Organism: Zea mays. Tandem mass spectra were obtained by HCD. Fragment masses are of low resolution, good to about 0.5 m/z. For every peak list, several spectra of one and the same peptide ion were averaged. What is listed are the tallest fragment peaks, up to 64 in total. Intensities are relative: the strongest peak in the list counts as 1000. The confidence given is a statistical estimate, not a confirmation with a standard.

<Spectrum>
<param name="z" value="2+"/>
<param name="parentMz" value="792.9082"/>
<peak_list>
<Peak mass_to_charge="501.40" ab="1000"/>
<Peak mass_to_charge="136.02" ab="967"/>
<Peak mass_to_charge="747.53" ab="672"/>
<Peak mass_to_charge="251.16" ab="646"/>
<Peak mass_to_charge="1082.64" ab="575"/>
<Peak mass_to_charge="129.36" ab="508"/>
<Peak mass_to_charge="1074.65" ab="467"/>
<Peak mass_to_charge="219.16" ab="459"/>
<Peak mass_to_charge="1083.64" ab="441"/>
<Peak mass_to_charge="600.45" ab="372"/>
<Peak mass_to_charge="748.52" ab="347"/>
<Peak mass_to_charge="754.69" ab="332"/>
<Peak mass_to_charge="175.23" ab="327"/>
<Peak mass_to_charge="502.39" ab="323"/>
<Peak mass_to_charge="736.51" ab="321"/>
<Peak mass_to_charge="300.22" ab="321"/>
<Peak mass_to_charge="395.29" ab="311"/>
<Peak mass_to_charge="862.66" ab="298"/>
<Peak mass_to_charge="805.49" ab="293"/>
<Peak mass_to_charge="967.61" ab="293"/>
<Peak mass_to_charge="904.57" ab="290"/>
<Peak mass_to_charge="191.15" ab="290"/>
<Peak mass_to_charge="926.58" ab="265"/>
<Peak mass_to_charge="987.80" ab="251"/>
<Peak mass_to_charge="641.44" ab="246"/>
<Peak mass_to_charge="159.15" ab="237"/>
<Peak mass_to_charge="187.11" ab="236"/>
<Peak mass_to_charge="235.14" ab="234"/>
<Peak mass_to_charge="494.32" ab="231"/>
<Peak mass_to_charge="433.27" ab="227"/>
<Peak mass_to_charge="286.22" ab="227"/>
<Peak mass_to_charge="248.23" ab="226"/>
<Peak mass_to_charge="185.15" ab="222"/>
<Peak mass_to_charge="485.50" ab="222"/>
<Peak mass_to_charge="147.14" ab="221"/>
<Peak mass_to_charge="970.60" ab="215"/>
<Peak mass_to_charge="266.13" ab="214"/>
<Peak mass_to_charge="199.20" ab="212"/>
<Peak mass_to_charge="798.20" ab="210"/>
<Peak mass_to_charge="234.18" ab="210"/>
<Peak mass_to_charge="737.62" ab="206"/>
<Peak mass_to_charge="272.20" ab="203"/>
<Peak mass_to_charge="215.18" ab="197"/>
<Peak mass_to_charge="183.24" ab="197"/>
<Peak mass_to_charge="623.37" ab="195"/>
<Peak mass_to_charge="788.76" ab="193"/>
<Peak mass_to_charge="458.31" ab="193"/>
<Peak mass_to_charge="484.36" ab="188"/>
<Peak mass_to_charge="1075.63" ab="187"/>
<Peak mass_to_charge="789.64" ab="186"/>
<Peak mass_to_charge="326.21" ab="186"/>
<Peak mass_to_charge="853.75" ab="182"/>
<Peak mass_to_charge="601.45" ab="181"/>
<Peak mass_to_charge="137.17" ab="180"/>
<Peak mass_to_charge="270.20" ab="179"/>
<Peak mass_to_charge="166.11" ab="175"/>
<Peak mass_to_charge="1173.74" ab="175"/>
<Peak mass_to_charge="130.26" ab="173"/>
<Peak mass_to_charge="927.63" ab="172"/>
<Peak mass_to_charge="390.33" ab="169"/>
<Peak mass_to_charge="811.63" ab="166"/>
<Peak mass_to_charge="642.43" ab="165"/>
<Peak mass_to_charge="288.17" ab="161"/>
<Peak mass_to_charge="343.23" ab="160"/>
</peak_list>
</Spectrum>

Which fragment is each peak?
mz,ion
147.14,y1
191.15,a2
219.16,b2
248.23,y2
390.33,b4
395.29,y3
494.32,y4
623.37,y5-H2O
641.44,y5
811.63,y7
926.58,y8
927.63,y8 iso1
1082.64,y10
1083.64,y10 iso1

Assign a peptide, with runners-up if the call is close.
{"M[+15.9949]ANGLGVDAVFVFTK": 0.99}

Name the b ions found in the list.
b2 and b4.

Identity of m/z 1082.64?
What appears at m/z 1082.64 is y10, namely the last 10 residues (GVDAVFVFTK), charge 1+.

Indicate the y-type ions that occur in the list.
y1, y2, y3, y4, y5, y7, y8 and y10.